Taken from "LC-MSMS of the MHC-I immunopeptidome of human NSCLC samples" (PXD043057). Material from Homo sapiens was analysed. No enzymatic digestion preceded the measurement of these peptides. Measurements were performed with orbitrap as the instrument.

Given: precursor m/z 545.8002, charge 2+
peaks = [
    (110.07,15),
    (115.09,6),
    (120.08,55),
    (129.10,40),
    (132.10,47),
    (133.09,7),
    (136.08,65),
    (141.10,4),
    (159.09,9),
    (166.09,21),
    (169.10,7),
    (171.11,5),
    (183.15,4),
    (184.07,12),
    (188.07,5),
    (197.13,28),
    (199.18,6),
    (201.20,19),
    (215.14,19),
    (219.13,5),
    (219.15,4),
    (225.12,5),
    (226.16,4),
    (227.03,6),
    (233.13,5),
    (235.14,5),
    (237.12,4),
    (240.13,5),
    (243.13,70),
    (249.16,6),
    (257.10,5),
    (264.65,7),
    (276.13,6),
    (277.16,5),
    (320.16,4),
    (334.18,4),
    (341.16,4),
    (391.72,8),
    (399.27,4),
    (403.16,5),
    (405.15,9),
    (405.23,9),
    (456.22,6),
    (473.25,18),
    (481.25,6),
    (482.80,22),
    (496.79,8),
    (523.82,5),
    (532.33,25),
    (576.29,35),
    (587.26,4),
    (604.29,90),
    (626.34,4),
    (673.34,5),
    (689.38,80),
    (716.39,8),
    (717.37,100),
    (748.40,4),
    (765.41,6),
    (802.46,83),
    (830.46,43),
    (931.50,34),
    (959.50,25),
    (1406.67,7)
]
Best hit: TRTNMLLEL (secure, 99%)
Mods: none; Formula: C46H83N13O15S; Precursor error: +0.6 ppm; Share of listed intensity explained: 54%; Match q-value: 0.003; Neutral mass: 1089.586 Da
Fragment assignments:
mz,ion
132.10,y1
237.12,b4^2
243.13,y2-H2O
456.22,b4-NH3
473.25,b4
576.29,a5
587.26,b5-NH3
604.29,b5
689.38,a6
717.37,b6
802.46,a7
830.46,b7
931.50,a8
959.50,b8